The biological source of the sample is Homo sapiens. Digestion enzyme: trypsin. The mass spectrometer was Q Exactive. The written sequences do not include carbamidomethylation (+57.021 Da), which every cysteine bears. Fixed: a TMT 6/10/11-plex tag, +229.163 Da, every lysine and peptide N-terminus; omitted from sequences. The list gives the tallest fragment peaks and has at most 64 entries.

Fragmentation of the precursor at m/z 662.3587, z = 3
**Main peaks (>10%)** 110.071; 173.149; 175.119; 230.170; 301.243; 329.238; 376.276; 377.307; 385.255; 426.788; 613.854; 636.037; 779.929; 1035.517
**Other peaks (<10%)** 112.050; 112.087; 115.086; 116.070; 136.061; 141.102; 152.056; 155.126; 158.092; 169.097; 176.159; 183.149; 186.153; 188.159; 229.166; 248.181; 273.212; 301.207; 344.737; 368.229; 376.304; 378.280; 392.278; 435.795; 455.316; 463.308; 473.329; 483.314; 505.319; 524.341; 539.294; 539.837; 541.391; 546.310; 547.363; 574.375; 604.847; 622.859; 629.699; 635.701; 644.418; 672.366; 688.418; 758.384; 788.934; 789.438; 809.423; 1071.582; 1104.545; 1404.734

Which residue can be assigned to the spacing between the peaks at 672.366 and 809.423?
The gap equals 137.057 and corresponds to histidine (H), which has a residue mass of 137.059.

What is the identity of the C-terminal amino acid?
R, arginine.

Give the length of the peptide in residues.
It contains 13 residues.

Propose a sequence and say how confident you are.
VPKS[+79.9663]PEHSAEPIR 0.99

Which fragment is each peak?
175.119 y1
385.255 y3
672.366 y6
809.423 y7
1035.517 y9
329.238 b1
392.278 b3^2
158.092 y1-17
368.229 y3-17
1104.545 y10-98
779.929 y12-98^2
426.788 b4-98^2
539.837 b6-98^2
301.243 a1
629.699 p-98^3
110.071 imm(H)
112.087 imm(R-17)
230.170 whole tag

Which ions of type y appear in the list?
y1, y3, y6, y7 and y9.

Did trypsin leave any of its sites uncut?
Count: 1. Location: after K3.

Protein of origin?
Kinase D-interacting substrate of 220 kDa (KIDINS220, Q9ULH0), residues 1552 to 1564.

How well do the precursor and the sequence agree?
Taking 662.3589 as the calculated m/z, the error equals -0.3 ppm.